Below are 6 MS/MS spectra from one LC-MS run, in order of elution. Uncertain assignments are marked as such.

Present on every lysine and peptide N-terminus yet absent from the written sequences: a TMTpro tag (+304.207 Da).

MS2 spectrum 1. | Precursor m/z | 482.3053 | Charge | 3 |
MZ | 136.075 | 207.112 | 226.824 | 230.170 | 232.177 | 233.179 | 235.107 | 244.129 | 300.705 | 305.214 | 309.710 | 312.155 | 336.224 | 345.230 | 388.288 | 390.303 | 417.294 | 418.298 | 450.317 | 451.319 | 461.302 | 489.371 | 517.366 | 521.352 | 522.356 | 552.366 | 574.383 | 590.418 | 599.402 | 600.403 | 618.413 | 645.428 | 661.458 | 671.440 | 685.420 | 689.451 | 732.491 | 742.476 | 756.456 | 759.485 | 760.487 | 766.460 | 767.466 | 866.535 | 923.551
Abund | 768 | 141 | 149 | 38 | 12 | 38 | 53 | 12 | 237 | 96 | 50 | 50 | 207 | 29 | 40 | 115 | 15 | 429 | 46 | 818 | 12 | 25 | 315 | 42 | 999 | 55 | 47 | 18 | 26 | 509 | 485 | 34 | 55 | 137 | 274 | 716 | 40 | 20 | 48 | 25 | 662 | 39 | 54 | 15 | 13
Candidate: IVTAAYAK
ID confidence: 99%
Next best: none
Modified residues: only the fixed ones; Chemical formula: C55[13C]14H115N11[15N]4O17; Backbone bonds with an ion: 7 of 7; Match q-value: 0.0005; Taxon: Bdellovibrio bacteriovorus
Peak identities: y(1) +K (451.32), y(2) +A (522.36), y(3) +Y (685.42), y(4) +A (756.46), b(1) +I (418.30), b(2) +V (517.37), b(3) +T (618.41), b(4) +A (689.45), b(5) +A (760.49), b(6) +Y (923.55), b(3)-H2O (600.40), b(4)-H2O (671.44), b(5)-H2O (742.48), a(1) (390.30), a(2) (489.37), a(3) (590.42), a(4) (661.46), a(5) (732.49), int. AY-CO (207.11), int. AY (235.11), int. TAA (244.13), imm Y (136.08), intact tag (305.21)

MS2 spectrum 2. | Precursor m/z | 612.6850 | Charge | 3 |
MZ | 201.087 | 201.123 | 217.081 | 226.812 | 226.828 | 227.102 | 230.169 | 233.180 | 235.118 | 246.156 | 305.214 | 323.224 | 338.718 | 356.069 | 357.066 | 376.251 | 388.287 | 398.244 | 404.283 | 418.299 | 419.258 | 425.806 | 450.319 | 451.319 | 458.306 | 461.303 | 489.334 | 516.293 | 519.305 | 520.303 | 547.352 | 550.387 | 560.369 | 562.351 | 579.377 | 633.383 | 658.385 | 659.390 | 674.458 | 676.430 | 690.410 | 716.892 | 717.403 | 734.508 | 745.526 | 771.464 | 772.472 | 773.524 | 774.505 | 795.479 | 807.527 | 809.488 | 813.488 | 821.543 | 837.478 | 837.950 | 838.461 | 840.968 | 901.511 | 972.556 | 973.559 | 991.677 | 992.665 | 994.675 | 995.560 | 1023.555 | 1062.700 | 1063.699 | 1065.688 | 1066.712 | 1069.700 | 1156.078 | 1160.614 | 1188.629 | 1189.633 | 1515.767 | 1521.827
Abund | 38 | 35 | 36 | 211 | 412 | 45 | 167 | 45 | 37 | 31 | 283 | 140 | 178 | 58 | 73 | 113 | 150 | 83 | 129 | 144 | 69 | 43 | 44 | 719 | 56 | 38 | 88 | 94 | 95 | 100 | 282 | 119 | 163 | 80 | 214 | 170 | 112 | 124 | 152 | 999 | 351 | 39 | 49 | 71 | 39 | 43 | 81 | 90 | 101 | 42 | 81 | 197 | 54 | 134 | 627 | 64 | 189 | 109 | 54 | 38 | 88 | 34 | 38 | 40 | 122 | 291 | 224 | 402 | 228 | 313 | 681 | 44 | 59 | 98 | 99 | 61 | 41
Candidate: NTLGFWHPQK
ID confidence: 99%
Next best: none
Modified residues: only the fixed ones; Chemical formula: C74[13C]14H132N18[15N]4O20; Backbone bonds with an ion: 9 of 9; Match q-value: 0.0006; Taxon: Bdellovibrio bacteriovorus
Peak identities: y(1) +K (451.32), y(2) +Q (579.38), y(3) +P (676.43), y(3)++ (338.72), y(4) +H (813.49), b(1) +N (419.26), b(2) +T (520.30), b(3) +L (633.38), b(4) +G (690.41), b(5) +F (837.48), b(6) +W (1023.56), b(7) +H (1160.61), y(2)-NH3 (562.35), y(4)-H2O (795.48), a(5) (809.49), a(6) (995.56), intact tag (305.21)

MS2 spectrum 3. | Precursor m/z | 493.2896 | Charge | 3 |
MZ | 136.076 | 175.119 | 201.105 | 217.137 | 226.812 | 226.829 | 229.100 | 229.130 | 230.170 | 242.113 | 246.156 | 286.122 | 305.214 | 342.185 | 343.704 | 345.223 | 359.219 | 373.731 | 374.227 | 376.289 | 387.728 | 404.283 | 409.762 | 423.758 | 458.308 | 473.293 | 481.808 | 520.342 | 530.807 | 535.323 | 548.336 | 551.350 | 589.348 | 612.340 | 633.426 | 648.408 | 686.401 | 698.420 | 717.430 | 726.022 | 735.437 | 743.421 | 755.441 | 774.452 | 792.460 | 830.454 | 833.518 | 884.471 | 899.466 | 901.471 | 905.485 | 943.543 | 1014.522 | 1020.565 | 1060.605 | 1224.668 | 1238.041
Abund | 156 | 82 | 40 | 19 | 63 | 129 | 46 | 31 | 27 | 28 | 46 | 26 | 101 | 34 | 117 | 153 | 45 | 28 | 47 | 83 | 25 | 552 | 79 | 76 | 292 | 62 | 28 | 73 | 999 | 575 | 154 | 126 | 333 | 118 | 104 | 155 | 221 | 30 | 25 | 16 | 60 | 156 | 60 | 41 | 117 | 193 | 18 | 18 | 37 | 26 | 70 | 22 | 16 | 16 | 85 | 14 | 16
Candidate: VMLSGPMIVAR
ID confidence: 99%
Next best: none
Modified residues: only the fixed ones; Chemical formula: C59[13C]7H117N15[15N]2O16S2; Backbone bonds with an ion: 10 of 10; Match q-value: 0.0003; Taxon: Bdellovibrio bacteriovorus
Peak identities: y(1) +R (175.12), y(2) +A (246.16), y(3) +V (345.22), y(4) +I (458.31), y(5) +M (589.35), y(6) +P (686.40), y(6)++ (343.70), y(7) +G (743.42), y(8) +S (830.45), y(9) +L (943.54), b(1) +V (404.28), b(2) +M (535.32), b(3) +L (648.41), b(4) +S (735.44), b(5) +G (792.46), y(2)-NH3 (229.13), b(4)-H2O (717.43), b(5)-H2O (774.45), a(1) (376.29), int. PM-CO (201.11), int. PM (229.10), int. SGP (242.11), int. GPM (286.12), int. PMI (342.19), intact tag (305.21)

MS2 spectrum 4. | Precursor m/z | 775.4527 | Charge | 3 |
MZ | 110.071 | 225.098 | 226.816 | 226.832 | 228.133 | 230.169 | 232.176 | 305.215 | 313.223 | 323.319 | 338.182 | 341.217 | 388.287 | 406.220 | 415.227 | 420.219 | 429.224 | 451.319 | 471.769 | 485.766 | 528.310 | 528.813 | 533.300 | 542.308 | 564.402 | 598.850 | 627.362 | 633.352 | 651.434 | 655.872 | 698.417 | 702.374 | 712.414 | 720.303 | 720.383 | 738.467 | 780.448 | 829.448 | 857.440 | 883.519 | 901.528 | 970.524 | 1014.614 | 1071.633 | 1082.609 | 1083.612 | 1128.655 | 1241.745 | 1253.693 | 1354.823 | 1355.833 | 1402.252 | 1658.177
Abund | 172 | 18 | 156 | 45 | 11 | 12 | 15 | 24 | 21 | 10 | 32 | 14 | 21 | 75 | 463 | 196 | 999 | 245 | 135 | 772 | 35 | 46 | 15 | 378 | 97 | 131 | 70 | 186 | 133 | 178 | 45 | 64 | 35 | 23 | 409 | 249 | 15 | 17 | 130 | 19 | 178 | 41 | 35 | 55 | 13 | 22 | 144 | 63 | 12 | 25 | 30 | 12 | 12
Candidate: NVDSHLLLGGLYSSLK
ID confidence: 99%
Next best: none
Modified residues: only the fixed ones; Chemical formula: C93[13C]14H176N22[15N]4O30; Backbone bonds with an ion: 13 of 15; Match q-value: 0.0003; Taxon: Bdellovibrio bacteriovorus
Peak identities: y(1) +K (451.32), y(2) +L (564.40), y(3) +S (651.43), y(4) +S (738.47), y(5) +Y (901.53), y(6) +L (1014.61), y(7) +G (1071.63), y(8) +G (1128.66), y(9) +L (1241.75), y(10) +L (1354.82), b(3) +NVD (633.35), b(4) +S (720.38), b(5) +H (857.44), b(5)++ (429.22), b(6) +L (970.52), b(6)++ (485.77), b(7) +L (1083.61), b(7)++ (542.31), b(8)++ +L (598.85), b(9)++ +G (627.36), b(10)++ +G (655.87), b(11)++ +L (712.41), y(5)-H2O (883.52), b(4)-H2O (702.37), b(5)-H2O++ (420.22), b(7)-H2O++ (533.30), a(5) (829.45), int. SH (225.10), int. LGG (228.13), int. SHL (338.18), int. LLGG (341.22), imm H (110.07), intact tag (305.22), y(10) isotope (1355.83)

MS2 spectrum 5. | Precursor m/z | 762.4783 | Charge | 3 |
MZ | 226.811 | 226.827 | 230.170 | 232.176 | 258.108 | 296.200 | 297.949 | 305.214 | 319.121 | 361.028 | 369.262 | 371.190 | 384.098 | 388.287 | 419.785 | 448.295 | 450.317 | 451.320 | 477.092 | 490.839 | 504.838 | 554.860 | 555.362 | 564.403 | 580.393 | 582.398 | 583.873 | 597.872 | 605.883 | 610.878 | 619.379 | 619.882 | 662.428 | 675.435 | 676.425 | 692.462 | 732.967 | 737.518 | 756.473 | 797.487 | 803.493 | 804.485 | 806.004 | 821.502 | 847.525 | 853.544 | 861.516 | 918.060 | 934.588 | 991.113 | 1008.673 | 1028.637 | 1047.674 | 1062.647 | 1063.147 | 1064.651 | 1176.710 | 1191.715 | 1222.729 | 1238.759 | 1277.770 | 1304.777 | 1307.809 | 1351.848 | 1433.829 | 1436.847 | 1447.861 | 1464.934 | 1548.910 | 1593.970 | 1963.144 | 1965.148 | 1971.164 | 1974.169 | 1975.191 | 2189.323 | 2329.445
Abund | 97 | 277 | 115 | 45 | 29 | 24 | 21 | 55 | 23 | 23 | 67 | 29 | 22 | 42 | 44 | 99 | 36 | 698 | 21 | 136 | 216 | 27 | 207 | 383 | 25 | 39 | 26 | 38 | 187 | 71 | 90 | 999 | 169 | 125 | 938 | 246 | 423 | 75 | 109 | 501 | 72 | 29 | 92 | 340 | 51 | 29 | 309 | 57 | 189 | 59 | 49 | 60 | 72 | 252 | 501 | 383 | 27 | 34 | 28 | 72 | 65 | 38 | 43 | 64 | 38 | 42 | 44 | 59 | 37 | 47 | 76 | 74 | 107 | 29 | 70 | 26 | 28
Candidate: KTGITELLEQIK
ID confidence: 99%
Next best: none
Modified residues: only the fixed ones; Chemical formula: C85[13C]21H184N18[15N]6O29; Backbone bonds with an ion: 11 of 11; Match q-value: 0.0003; Taxon: Bdellovibrio bacteriovorus
Peak identities: y(1) +K (451.32), y(2) +I (564.40), y(3) +Q (692.46), y(4) +E (821.50), y(5) +L (934.59), y(6) +L (1047.67), y(7) +E (1176.71), y(8) +T (1277.77), y(10) +GI (1447.86), y(11) +T (1548.91), b(1) +K (737.52), b(1)++ (369.26), b(2)++ +T (419.79), b(3)++ +G (448.30), b(4) +I (1008.67), b(4)++ (504.84), b(5)++ +T (555.36), b(6) +E (1238.76), b(6)++ (619.88), b(7) +L (1351.85), b(7)++ (676.43), b(8) +L (1464.93), b(8)++ (732.97), b(9) +E (1593.97), b(9)++ (797.49), b(10)++ +Q (861.52), b(11)++ +I (918.06), y(3)-NH3 (675.44), y(4)-H2O (803.49), y(4)-NH3 (804.49), b(6)-H2O++ (610.88), precursor-H2O+++ (756.47), int. EQ (258.11), int. LEQ (371.19), intact tag (305.21)

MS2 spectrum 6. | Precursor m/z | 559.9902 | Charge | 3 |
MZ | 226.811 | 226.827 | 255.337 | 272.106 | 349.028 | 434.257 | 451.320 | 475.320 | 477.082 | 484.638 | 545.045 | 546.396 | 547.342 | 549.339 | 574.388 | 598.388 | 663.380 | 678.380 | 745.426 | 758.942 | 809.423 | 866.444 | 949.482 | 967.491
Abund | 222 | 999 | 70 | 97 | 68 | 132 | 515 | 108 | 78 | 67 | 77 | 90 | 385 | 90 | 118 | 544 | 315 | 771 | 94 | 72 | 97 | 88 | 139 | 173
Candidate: ELMMGTIFK
ID confidence: 60%
Next best: ELMMGTLFK (confidence 35%)
Peak identities, taking the likeliest candidate: y(1) +K (451.32), y(2) +F (598.39), b(1) +E (434.26), b(2) +L (547.34), b(3) +M (678.38), b(4) +M (809.42), b(5) +G (866.44), b(6) +T (967.49), b(6)-H2O (949.48)

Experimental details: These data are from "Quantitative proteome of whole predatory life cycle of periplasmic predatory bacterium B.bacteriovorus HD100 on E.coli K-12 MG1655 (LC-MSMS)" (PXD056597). Material from Bdellovibrio bacteriovorus HD100 was analysed. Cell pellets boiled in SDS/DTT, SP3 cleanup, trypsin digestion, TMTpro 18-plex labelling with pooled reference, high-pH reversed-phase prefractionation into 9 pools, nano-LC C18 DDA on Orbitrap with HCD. Experimental condition: strain: HD100 and K-12 MG1655; material: cell pellet; genotype: wild type; medium: Ca/HEPES buffer. Digested with trypsin. Measured on Orbitrap Fusion Lumos.